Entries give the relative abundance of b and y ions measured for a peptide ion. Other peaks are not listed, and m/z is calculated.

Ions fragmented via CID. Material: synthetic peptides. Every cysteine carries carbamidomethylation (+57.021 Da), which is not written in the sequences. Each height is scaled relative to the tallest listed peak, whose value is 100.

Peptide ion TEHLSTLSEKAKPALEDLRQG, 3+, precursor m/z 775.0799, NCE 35
231.098	1	b2
237.145	1	y4++
241.124	1	b4++
335.164	1	b6++
359.180	1	y6++
360.199	3	y3
368.156	24	b3
435.222	1	b8++
451.241	1	y8++
473.283	51	y4
481.241	12	b4
499.743	10	b9++
499.767	10	y9++
563.791	8	b10++
563.814	8	y10++
568.273	8	b5
588.310	8	y5
599.309	14	b11++
599.333	14	y11++
663.357	51	b12++
663.380	51	y12++
669.320	12	b6
717.353	26	y6
727.902	29	y13++
747.402	26	b14++
782.404	4	b7
803.944	6	b15++
827.960	8	y15++
830.437	12	y7
868.465	7	b16++
869.436	6	b8
878.484	22	y16++
901.474	8	y8
922.000	89	y17++
925.978	66	b17++
978.542	69	y18++
982.520	3	b18++
998.479	100	b9
998.527	100	y9
1047.071	25	y19++
1060.571	8	b19++
1111.592	2	y20++
1124.600	2	b20++
1126.574	11	b10
1126.621	11	y10
1197.611	11	b11
1197.659	11	y11
1325.706	8	b12
1325.754	8	y12

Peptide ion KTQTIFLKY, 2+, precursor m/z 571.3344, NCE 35
182.081	5	y1
230.132	3	b4++
230.150	3	b2
310.176	20	y2
342.210	1	y5++
358.208	2	b3
360.208	1	b6++
416.750	1	b7++
423.260	8	y3
456.763	1	y7++
459.256	2	b4
480.797	5	b8++
507.287	1	y8++
683.413	3	y5
719.409	18	b6
784.460	6	y6
832.493	100	b7
912.519	7	y7
960.588	14	b8
1013.567	26	y8

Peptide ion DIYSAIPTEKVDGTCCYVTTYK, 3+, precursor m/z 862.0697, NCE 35
256.639	1	y4++
306.174	1	y5++
310.176	1	y2
392.182	3	b3
411.224	1	y3
479.214	1	b4
512.271	7	y4
547.736	4	y8++
550.251	4	b5
598.260	3	y9++
609.324	1	b11++
611.340	3	y5
663.335	19	b6
666.838	4	b12++
684.284	3	y11++
695.348	1	b13++
733.818	8	y12++
745.872	3	b14++
760.388	4	b7
774.403	7	y6
797.866	9	y13++
825.888	7	b15++
905.903	3	b16++
912.911	4	y15++
934.434	6	y7
961.437	100	y16++
987.435	3	b17++
990.478	4	b9
1017.979	17	y17++
1036.969	11	b18++
1053.498	11	y18++
1087.493	8	b19++
1094.464	4	y8
1097.014	5	y19++
1118.573	3	b10
1138.016	2	b20++
1195.512	2	y9
1217.641	2	b11
1235.087	1	y21++
1252.534	3	y10
1332.668	2	b12
1367.561	2	y11
1389.690	1	b13
1466.629	1	y12
1490.737	1	b14
1594.724	1	y13
1650.768	1	b15

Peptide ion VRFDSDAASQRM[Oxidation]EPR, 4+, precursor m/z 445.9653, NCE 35
175.119	1	y1
201.111	1	y3++
202.126	1	b3++
235.455	1	y5+++
256.177	2	b2
259.640	1	b4++
272.172	3	y2
274.628	1	y4++
278.141	1	y6+++
303.156	5	b5++
307.152	5	y7+++
330.831	10	y8+++
352.679	3	y5++
354.510	16	y9+++
360.669	24	b6++
392.852	7	y10+++
396.188	17	b7++
401.214	1	y3
403.245	1	b3
416.708	9	y6++
421.863	2	y11+++
431.706	9	b8++
460.205	100	y12+++
460.224	100	y7++
460.882	100	b12+++
475.222	1	b9++
495.743	50	y8++
503.897	1	b13+++
509.228	2	y13+++
518.272	5	b4
531.261	23	y9++
536.247	1	b14+++
539.252	1	b10++
548.250	1	y4
561.262	2	y14+++
588.775	7	y10++
605.304	4	b5
617.302	1	b11++
632.291	2	y11++
689.804	1	y12++
690.820	1	b12++
704.351	1	y5
720.331	9	b6
755.341	1	b13++
763.339	1	y13++
791.368	4	b7
832.409	1	y6
862.405	1	b8
949.437	1	b9

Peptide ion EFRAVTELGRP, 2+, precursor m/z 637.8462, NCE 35
272.172	1	y2
277.118	1	b2
286.164	1	y5++
302.166	1	b5++
329.193	1	y3
336.687	1	y6++
352.690	1	b6++
386.222	1	y7++
417.211	1	b7++
433.219	3	b3
442.277	16	y4
473.753	1	b8++
499.791	3	y9++
502.264	2	b9++
504.257	2	b4
571.320	15	y5
573.325	100	y10++
580.315	36	b10++
603.325	5	b5
672.367	7	y6
704.373	2	b6
771.436	5	y7
833.415	15	b7
842.473	9	y8
946.499	3	b8
998.574	1	y9
1003.521	4	b9
1145.643	1	y10
1159.622	2	b10

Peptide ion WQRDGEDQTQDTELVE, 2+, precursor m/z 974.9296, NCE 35
315.145	2	b2
360.213	2	y3
471.246	7	b3
489.255	2	y4
508.215	1	b8++
586.273	11	b4
590.303	2	y5
622.768	1	b10++
643.295	2	b5
680.282	2	b11++
705.330	2	y6
730.805	4	b12++
772.337	16	b6
795.327	17	b13++
817.861	2	y14++
833.389	14	y7
851.869	59	b14++
881.890	1	y15++
887.364	48	b7
901.403	100	b15++
934.436	8	y8
1015.423	14	b8
1062.495	6	y9
1116.470	12	b9
1177.522	2	y10
1244.529	19	b10
1306.564	1	y11
1359.556	18	b11
1363.586	4	y12
1460.604	8	b12
1478.613	2	y13
1589.646	13	b13
1634.714	6	y14
1702.730	4	b14
1762.773	1	y15
1801.799	1	b15

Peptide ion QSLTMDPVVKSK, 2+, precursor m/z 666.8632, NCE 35
216.098	1	b2
234.145	3	y2
329.182	2	b3
329.218	2	y6++
362.240	4	y3
430.230	1	b4
452.252	1	y8++
461.308	3	y4
502.776	1	y9++
550.294	1	b10++
559.318	4	y10++
560.377	1	y5
561.270	1	b5
593.810	2	b11++
602.834	2	y11++
657.429	100	y6
676.297	6	b6
772.456	8	y7
773.350	3	b7
872.418	1	b8
903.497	6	y8
971.487	3	b9
1004.544	8	y9
1099.582	1	b10
1117.629	3	y10
1186.614	1	b11
1204.661	1	y11

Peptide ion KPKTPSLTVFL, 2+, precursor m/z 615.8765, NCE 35
226.155	7	b2
276.679	1	b5++
279.170	45	y2
320.195	1	b6++
354.250	4	b3
376.737	2	b7++
378.239	3	y3
427.261	7	b8++
455.298	11	b4
476.795	63	b9++
479.286	3	y4
503.303	1	y9++
550.329	100	b10++
551.829	11	y10++
592.370	5	y5
639.382	2	b6
752.466	13	b7
776.455	6	y7
853.514	17	b8
877.503	3	y8
952.583	75	b9
1005.598	8	y9
1099.651	3	b10
1102.651	9	y10

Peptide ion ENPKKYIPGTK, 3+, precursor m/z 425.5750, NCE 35
147.113	5	y1
153.095	1	y3++
201.621	21	y4++
235.124	1	b4++
244.093	5	b2
248.160	9	y2
258.163	2	y5++
299.171	1	b5++
305.182	4	y3
339.695	8	y6++
341.146	1	b3
380.703	1	b6++
402.235	100	y4
437.245	4	b7++
467.790	2	y8++
469.241	1	b4
514.282	1	b9++
515.319	5	y5
516.316	44	y9++
564.806	15	b10++
573.338	14	y10++
597.336	3	b5
678.382	4	y6
760.399	1	b6
806.477	1	y7
873.483	2	b7

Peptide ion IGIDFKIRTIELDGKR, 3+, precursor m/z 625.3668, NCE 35
175.119	1	y1
180.621	1	y3++
238.135	1	y4++
284.197	2	b3
294.677	1	y5++
303.214	1	y2
359.198	1	y6++
360.235	26	y3
394.239	1	b7++
399.224	8	b4
415.740	7	y7++
466.264	3	y8++
472.290	6	b8++
475.262	6	y4
544.315	18	y9++
546.292	2	b5
579.356	13	b10++
588.346	100	y5
600.857	16	y10++
643.877	4	b11++
664.904	18	y11++
674.387	3	b6
700.419	7	b12++
717.389	21	y6
738.438	41	y12++
757.932	15	b13++
795.952	90	y13++
830.473	18	y7
850.491	30	b15++
852.494	29	y14++
881.005	72	y15++
931.521	5	y8
943.572	1	b8
1044.620	3	b9
1087.622	1	y9
1157.704	1	b10
1200.706	1	y10
1286.747	1	b11
1399.831	1	b12
1514.858	1	b13
1571.879	1	b14

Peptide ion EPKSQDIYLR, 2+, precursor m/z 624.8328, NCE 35
175.119	1	y1
227.103	1	b2
288.203	5	y2
340.192	1	y5++
343.161	1	b6++
355.198	2	b3
404.222	1	y6++
442.230	3	b4
447.738	1	y7++
451.266	14	y3
481.235	1	b8++
511.785	89	y8++
560.311	100	y9++
564.350	31	y4
570.288	3	b5
679.377	8	y5
685.315	5	b6
798.399	1	b7
807.436	7	y6
894.468	24	y7
961.463	1	b8
1022.563	4	y8
1074.547	2	b9
1119.616	1	y9

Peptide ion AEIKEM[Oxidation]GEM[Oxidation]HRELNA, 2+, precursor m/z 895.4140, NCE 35
314.171	4	b3
317.182	1	y3
388.186	1	b7++
442.266	4	b4
443.714	2	y7++
446.225	2	y4
452.708	1	b8++
526.225	1	b9++
536.746	1	y9++
571.309	25	b5
602.326	43	y5
610.263	3	y10++
672.805	10	b11++
674.785	18	y11++
718.344	18	b6
737.327	26	b12++
738.832	24	y12++
739.385	54	y6
775.365	4	b7
793.869	73	b13++
795.374	91	y13++
850.890	100	b14++
886.420	54	y7
904.408	7	b8
1015.463	6	y8
1051.443	9	b9
1072.484	38	y9
1188.502	16	b10
1219.519	32	y10
1344.604	5	b11
1348.562	33	y11
1473.646	1	b12
1476.657	3	y12
1586.730	1	b13
1589.741	1	y13